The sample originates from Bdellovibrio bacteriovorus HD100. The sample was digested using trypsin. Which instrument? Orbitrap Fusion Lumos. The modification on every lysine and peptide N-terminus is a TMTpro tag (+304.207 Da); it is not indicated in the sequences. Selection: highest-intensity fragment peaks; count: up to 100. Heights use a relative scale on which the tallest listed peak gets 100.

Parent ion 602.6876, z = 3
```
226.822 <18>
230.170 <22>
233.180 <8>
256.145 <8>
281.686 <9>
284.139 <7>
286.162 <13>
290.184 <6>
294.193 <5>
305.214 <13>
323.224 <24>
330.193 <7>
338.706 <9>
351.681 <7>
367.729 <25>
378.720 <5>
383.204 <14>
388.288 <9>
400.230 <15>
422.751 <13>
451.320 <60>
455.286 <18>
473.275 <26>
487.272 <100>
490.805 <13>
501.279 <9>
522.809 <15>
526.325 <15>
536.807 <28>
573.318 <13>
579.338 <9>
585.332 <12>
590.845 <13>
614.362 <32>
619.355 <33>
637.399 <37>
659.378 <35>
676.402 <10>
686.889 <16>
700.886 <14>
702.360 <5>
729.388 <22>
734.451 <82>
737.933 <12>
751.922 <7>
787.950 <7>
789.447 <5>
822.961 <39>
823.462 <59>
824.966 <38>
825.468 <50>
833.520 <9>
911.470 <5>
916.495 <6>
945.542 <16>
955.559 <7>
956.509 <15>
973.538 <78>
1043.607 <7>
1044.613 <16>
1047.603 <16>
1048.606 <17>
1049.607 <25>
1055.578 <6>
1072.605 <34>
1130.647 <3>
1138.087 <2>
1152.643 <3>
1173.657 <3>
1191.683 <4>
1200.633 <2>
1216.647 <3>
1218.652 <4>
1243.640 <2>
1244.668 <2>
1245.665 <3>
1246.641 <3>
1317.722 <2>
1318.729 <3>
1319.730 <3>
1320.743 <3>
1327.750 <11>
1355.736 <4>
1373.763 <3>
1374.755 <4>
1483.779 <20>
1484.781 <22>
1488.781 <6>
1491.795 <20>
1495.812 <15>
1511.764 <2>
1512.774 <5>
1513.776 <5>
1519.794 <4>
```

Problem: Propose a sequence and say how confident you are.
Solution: {"TRNPAEVPWK": "99%"}

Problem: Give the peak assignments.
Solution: y1 (451.320), y2 (637.399), y3 (734.451), y3^2 (367.729), y4 (833.520), y7 (1130.647), b2^2 (281.686), b3 (676.402), b3^2 (338.706), b5^2 (422.751), b6 (973.538), b6^2 (487.272), b7 (1072.605), b7^2 (536.807), b8^2 (585.332), b9 (1355.736), y5-NH3 (945.542), y5-NH3^2 (473.275), b3-NH3 (659.378), b3-NH3^2 (330.193), b4-NH3^2 (378.720), b6-NH3 (956.509), b7-NH3 (1055.578), a7 (1044.613), a9 (1327.750), int PW-CO (256.145), int PW (284.139), whole tag (305.214)

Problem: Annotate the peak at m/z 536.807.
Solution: The signal at m/z 536.807 is annotated b7^2: the first 7 residues (TRNPAEV), charge 2+.

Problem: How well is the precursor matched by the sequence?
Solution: Theoretical m/z 602.6888; mass error -2.0 ppm.